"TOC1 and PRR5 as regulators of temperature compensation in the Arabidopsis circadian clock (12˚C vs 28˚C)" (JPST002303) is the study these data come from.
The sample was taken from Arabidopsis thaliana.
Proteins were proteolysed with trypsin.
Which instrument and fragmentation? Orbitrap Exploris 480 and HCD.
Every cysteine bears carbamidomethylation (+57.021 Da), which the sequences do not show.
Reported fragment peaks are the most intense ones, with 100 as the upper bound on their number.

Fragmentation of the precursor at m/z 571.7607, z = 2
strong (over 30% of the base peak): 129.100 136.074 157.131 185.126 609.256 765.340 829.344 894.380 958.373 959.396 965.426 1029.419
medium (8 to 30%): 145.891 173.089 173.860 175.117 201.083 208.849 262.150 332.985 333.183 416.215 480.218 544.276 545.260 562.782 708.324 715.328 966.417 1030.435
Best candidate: IAEGYEM(+15.99)ASR 99%
Modified residues: oxidation on M7
Formula: C47H75N13O18S
Error: -0.5 ppm
Share of listed intensity explained: 77%
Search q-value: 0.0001
Observed mass: 1141.507 Da
What each peak is: imm Y (136.074), a2 (157.131), AE-CO internal (173.089), y1 (175.117), b2 (185.126), AE internal (201.083), y2 (262.150), y3 (333.183), y4 (480.218), y5-CH4SO (545.260), y5 (609.256), y6-CH4SO (708.324), y7-CH4SO (765.340), y7 (829.344), y8-CH4SO (894.380), y8 (958.373), y9-CH4SO (965.426), y9 (1029.419)